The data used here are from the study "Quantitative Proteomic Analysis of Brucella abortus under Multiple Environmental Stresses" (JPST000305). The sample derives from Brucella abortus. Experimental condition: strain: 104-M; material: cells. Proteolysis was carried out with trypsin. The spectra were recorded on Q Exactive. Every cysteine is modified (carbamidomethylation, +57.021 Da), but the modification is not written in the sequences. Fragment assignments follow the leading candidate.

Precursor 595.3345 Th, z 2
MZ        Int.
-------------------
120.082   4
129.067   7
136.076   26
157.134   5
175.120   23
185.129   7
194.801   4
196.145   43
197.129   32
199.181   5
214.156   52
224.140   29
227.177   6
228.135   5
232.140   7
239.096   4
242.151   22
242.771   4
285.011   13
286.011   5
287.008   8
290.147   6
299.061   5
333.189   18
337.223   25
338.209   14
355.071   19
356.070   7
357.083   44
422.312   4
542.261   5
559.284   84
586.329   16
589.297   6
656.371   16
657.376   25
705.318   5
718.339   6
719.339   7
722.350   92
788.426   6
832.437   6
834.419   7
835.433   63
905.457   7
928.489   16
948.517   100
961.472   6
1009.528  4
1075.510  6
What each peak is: y1+ +R = 175.120, y3+ +GT = 333.189, y5+ +PE = 559.284, y6+ +Y = 722.350, y7+ +I = 835.433, y8+ +L = 948.517, b2+ +QI = 242.151, y5-NH3+ = 542.261, y6-NH3+ = 705.318, b2-H2O+ = 224.140, b3-H2O+ = 337.223, b3-NH3+ = 338.209, a2+ = 214.156, precursor-H2O++ = 586.329, IL-CO internal = 199.181, IL internal = 227.177, imm(Y) = 136.076
Candidate: QILIYPEGTR, probability 0.99
Mods: none
Formula: C54H88N14O16
Error: +3.5 ppm
Cleavages seen: 6 of 9
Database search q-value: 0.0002
Taxon: Brucella abortus
Residues whose order the peaks leave open: Q1-I2, P6-E7, G8-T9